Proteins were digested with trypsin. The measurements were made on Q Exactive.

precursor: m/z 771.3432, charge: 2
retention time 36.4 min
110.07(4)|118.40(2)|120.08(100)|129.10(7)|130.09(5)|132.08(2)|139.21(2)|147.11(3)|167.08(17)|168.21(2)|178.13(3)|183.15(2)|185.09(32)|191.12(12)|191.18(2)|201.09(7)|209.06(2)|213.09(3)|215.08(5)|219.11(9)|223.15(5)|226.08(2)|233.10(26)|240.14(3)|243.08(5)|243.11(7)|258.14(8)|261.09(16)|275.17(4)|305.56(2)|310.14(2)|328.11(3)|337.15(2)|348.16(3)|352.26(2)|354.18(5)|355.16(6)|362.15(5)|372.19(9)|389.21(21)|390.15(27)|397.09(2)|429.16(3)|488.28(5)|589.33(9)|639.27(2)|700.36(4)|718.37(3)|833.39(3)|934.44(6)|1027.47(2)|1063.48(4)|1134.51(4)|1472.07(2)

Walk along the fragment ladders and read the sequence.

The precursor's neutral mass is 1540.672 Da, given m/z 771.3432 and charge 2+.

y ladder, read from the C-terminal end, beginning with water plus a proton (19.018):
y1 147.11: +128.09 = K
y2 275.17: +128.06 = Q
y3 389.21: +114.04 = N
y4 488.28: +99.07 = V
y5 589.33: +101.05 = T
y6 718.37: +129.04 = E
y7 833.39: +115.02 = D
y8 934.44: +101.05 = T
y9 1063.48: +129.04 = E
Last y ion to MH+: 478.20 = a gap (residues unknown)

What the steps support is (478.20 Da)ETDETVNQK; they leave the rest open.

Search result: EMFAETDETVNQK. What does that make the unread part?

- EMFA: calculated 478.189, observed 478.20
Calculated mass 1540.672 Da; observed 1540.672 Da.

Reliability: 0.99
Fragment assignments:
| m/z | ion |
|---|---|
| 120.08 | F immonium |
| 390.15 | b3-H2O |
| 233.10 | a2 |
| 389.21 | y3 |
| 261.09 | b2 |
| 191.12 | int(FA-CO) |
| 589.33 | y5 |
| 219.11 | int(FA) |
| 372.19 | y3-NH3 |
| 258.14 | y2-NH3 |
| 129.10 | y1-H2O |
| 243.11 | int(NQ) |
| 201.09 | int(AE) |
| 934.44 | y8 |
| 488.28 | y4 |
| 243.08 | b2-H2O |
| 130.09 | y1-NH3 |
| 1063.48 | y9 |
| 275.17 | y2 |
| 700.36 | y6-H2O |
| 718.37 | y6 |
| 147.11 | y1 |
| 348.16 | int(FAE) |
| 833.39 | y7 |